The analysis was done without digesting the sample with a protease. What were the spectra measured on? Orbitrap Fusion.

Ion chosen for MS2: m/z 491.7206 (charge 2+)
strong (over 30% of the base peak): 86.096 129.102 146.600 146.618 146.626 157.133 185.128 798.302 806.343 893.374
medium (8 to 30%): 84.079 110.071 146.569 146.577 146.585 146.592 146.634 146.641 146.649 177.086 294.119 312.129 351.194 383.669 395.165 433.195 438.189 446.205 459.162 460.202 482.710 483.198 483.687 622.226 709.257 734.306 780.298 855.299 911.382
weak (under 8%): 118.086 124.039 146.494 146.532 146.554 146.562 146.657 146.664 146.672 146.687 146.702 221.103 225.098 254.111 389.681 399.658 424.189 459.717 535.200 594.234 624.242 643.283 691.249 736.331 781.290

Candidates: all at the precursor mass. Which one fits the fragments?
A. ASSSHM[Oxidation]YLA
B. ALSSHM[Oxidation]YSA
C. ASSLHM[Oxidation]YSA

B, which is ALSSHM[Oxidation]YSA.

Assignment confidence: almost certain
Peaks accounted for: Imm-L/I = 86.10 | Imm-H = 110.07 | a2 = 157.13 | y2 = 177.09 | b2 = 185.13 | int SH = 225.10 | int SSH-H2O = 294.12 | int SSH = 312.13 | y7++ = 399.66 | b8-H2O++ = 438.19 | int SSHM[Oxidation] = 459.16 | p-CH4SO++ = 459.72 | p-H2O++ = 482.71 | p-NH3++ = 483.20 | y5 = 624.24 | b6 = 643.28 | y7-CH4SO = 734.31 | y7-H2O = 780.30 | y7 = 798.30 | b7 = 806.34 | b8 = 893.37 | y8 = 911.38